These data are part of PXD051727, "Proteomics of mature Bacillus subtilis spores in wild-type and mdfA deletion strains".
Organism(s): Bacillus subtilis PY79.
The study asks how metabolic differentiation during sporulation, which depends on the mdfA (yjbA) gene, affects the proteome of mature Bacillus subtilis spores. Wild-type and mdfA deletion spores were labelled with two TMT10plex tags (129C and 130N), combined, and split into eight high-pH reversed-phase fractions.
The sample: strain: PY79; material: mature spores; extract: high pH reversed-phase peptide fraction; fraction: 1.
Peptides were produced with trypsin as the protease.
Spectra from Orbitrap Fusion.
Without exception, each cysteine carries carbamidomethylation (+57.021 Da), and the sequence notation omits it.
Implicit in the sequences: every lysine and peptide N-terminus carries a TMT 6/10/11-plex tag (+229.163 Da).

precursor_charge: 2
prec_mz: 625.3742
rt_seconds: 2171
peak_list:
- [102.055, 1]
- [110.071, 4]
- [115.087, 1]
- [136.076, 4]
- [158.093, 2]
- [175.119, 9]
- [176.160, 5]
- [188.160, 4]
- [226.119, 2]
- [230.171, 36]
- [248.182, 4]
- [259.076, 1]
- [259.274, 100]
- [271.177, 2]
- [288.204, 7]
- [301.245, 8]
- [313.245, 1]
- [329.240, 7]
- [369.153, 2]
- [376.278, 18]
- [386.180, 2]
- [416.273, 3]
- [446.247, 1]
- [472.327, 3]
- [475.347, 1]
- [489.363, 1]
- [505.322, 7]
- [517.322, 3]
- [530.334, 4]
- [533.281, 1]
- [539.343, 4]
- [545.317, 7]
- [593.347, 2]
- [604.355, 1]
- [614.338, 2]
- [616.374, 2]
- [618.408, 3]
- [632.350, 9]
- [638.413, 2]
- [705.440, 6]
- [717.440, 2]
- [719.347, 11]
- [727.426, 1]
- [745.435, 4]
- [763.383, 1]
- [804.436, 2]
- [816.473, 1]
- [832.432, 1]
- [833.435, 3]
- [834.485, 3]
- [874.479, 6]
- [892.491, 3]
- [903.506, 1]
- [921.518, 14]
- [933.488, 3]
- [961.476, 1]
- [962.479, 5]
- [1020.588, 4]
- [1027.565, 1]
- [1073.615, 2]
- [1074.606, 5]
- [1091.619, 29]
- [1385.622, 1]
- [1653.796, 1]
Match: VSESIEK [very strong]
Mods: only the fixed ones; Elemental formula: C49[13C]8H98N10[15N]2O18; Calculated monoisotopic mass: 1248.7331 Da; Precursor error: +0.6 ppm; Matched intensity: 37%; From protein: Acetoin:2,6-dichlorophenolindophenol oxidoreductase subunit alpha (acoA, O31404); Observed mass: 1248.734 Da
Peak identities: 376.278 is y1 | 505.322 is y2 | 618.408 is y3 | 705.440 is y4 | 834.485 is y5 | 921.518 is y6 | 329.240 is b1 | 416.273 is b2 | 545.317 is b3 | 632.350 is b4 | 745.435 is b5 | 874.479 is b6 | 816.473 is y5-H2O | 903.506 is y6-H2O | 614.338 is b4-H2O | 727.426 is b5-H2O | 301.245 is a1 | 517.322 is a3 | 604.355 is a4 | 717.440 is a5 | 616.374 is precursor-H2O++ | 102.055 is imm(E) | 230.171 is tag ion